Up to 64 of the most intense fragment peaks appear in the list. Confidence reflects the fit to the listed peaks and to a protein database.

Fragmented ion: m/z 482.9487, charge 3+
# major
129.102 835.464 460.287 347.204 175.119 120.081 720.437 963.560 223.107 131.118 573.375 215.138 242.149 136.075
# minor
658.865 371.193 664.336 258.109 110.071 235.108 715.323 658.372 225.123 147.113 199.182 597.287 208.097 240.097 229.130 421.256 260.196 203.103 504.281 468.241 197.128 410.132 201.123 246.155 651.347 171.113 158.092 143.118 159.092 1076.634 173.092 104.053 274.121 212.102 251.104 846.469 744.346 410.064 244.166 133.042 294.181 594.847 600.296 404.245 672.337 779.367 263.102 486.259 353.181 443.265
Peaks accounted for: {"175.119": "y1 +R", "246.155": "y2 +A", "347.204": "y3 +T", "460.287": "y4 +L", "573.375": "y5 +L", "720.437": "y6 +F", "835.464": "y7 +D", "963.560": "y8 +K", "1076.634": "y9 +I", "242.149": "b2 +IQ", "371.193": "b3 +E", "158.092": "y1-NH3", "229.130": "y2-NH3", "443.265": "y4-NH3", "658.372": "y11-H2O 2+", "658.865": "y11-NH3 2+", "225.123": "b2-NH3", "353.181": "b3-H2O", "173.092": "internal TA", "197.128": "internal LT-H2O", "215.138": "internal LT", "235.108": "internal DF-CO", "240.097": "internal QE-H2O", "258.109": "internal QE", "263.102": "internal DF", "504.281": "internal IKDF", "120.081": "imm. F"}
Proposed sequence: IQEIKDFLLTAR
P(correct): 99%
Precursor mass error: +0.0 ppm; Share of listed intensity explained: 57%; Peptide ends: one end was not made by the enzyme

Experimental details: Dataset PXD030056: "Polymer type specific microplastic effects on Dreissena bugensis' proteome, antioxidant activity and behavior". The sample was taken from Dreissena rostriformis bugensis. Cleaved with trypsin. The instrument used was Q Exactive HF-X.